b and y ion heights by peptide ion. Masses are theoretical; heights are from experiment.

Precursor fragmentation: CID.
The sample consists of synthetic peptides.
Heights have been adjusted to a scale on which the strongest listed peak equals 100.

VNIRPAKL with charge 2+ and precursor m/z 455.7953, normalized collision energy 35
390.248 <100> <b7(2+)>
214.119 <85> <b2>
651.394 <72> <b6>
406.261 <70> <y7(2+)>
697.472 <60> <y6>
483.304 <58> <b4>
428.287 <53> <y4>
584.388 <47> <y5>
779.489 <40> <b7>
327.203 <20> <b3>
811.515 <18> <y7>
260.197 <17> <y2>
349.240 <15> <y6(2+)>
132.102 <7> <y1>
214.647 <7> <y4(2+)>
242.156 <3> <b4(2+)>
326.200 <3> <b6(2+)>
331.234 <3> <y3>
580.357 <3> <b5>

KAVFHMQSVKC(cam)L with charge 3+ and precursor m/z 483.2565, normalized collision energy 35
660.334 <100> <y11(2+)>
624.815 <27> <y10(2+)>
292.133 <15> <y2>
446.276 <15> <b4>
606.328 <14> <y5>
583.335 <13> <b5>
433.217 <10> <y7(2+)>
575.281 <10> <y9(2+)>
734.387 <6> <y6>
420.228 <5> <y3>
421.721 <5> <b7(2+)>
465.237 <5> <b8(2+)>
658.834 <5> <b11(2+)>
1028.535 <5> <b9>
357.691 <4> <b6(2+)>
514.771 <4> <b9(2+)>
578.818 <4> <b10(2+)>
260.152 <3> <y4(2+)>
501.747 <3> <y8(2+)>
519.296 <3> <y4>
714.376 <3> <b6>
865.427 <3> <y7>
367.697 <2> <y6(2+)>
299.208 <1> <b3>

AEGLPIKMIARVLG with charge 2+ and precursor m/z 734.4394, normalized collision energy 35
1097.686 <100> <y10>
696.923 <80> <b13(2+)>
634.400 <77> <y12(2+)>
549.347 <67> <y10(2+)>
759.455 <50> <y7>
640.381 <37> <b12(2+)>
628.414 <32> <y6>
887.549 <29> <y8>
590.847 <25> <b11(2+)>
258.108 <19> <b3>
698.921 <17> <y13(2+)>
444.293 <15> <y4>
515.330 <15> <y5>
709.424 <12> <b7>
371.193 <9> <b4>
1000.634 <9> <y9>
1024.586 <9> <b10>
953.549 <7> <b9>
581.329 <6> <b6>
840.465 <6> <b8>
468.245 <4> <b5>
500.820 <4> <y9(2+)>
512.797 <4> <b10(2+)>
605.889 <4> <y11(2+)>
1279.755 <4> <b12>
1267.792 <3> <y12>
355.216 <2> <b7(2+)>
1180.687 <1> <b11>

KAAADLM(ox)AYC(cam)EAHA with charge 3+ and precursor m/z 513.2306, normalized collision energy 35
587.224 <100> <y5>
359.184 <68> <b7(2+)>
821.325 <51> <y7>
750.288 <44> <y6>
476.234 <42> <b9(2+)>
570.325 <41> <b6>
394.702 <37> <b8(2+)>
484.684 <35> <y8(2+)>
788.397 <33> <b8>
411.166 <29> <y7(2+)>
717.360 <25> <b7>
375.647 <23> <y6(2+)>
427.194 <18> <y4>
724.818 <18> <b13(2+)>
541.226 <16> <y9(2+)>
556.249 <16> <b10(2+)>
457.241 <13> <b5>
656.289 <13> <b12(2+)>
620.770 <10> <b11(2+)>
294.116 <9> <y5(2+)>
298.151 <7> <y3>
342.214 <7> <b4>
227.114 <6> <y2>
705.295 <6> <y13(2+)>
951.460 <4> <b9>
285.666 <3> <b6(2+)>
598.739 <3> <y10(2+)>
271.176 <2> <b3>
669.776 <2> <y12(2+)>
634.258 <1> <y11(2+)>

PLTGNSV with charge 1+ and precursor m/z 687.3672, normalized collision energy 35
477.230 <100> <y5>
483.256 <73> <b5>
570.288 <71> <b6>
312.192 <34> <b3>
369.213 <17> <b4>
590.314 <15> <y6>
211.144 <5> <b2>
319.161 <3> <y3>
376.183 <2> <y4>

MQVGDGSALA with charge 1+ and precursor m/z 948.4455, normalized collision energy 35
859.398 <100> <b9>
746.314 <35> <b8>
689.346 <20> <y8>
675.277 <15> <b7>
590.278 <13> <y7>
531.223 <8> <b5>
588.245 <4> <b6>
817.405 <3> <y9>
533.257 <1> <y6>

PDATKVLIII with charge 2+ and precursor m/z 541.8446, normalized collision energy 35
476.297 <100> <b9(2+)>
838.503 <44> <b8>
419.755 <22> <b8(2+)>
951.587 <17> <b9>
245.186 <16> <y2>
513.267 <12> <b5>
725.419 <12> <b7>
612.335 <8> <b6>
870.602 <8> <y8>
471.354 <7> <y4>
213.087 <6> <b2>
385.172 <5> <b4>
799.565 <4> <y7>
284.124 <3> <b3>
985.629 <3> <y9>
358.270 <2> <y3>
400.286 <2> <y7(2+)>
698.517 <2> <y6>
435.805 <1> <y8(2+)>